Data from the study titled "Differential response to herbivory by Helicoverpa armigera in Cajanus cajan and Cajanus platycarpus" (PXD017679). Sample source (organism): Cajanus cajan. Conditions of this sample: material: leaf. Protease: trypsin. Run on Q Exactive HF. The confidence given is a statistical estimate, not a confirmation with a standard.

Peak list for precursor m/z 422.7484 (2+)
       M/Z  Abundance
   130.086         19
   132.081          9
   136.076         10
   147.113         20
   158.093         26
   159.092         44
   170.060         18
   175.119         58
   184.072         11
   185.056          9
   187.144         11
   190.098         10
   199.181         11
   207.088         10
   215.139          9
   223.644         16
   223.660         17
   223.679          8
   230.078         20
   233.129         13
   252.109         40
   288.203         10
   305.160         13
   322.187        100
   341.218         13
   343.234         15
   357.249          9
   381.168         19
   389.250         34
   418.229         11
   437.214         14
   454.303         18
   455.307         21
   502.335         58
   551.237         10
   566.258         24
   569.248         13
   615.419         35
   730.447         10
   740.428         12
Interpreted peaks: {"y1+ +R": 175.119, "y2+ +I": 288.203, "y3+ +T": 389.250, "y4+ +L": 502.335, "y5+ +L": 615.419, "y6+ +D": 730.447, "b2+ +ND": 230.078, "y1-NH3+": 158.093}
What it could be: {"NDLLTIR": "99%"}
Modifications: none | Monoisotopic mass: 843.4814 Da | Matched intensity: 30% | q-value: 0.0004 | Neutral mass: 843.482 Da | Order not fixed by the main ion series: none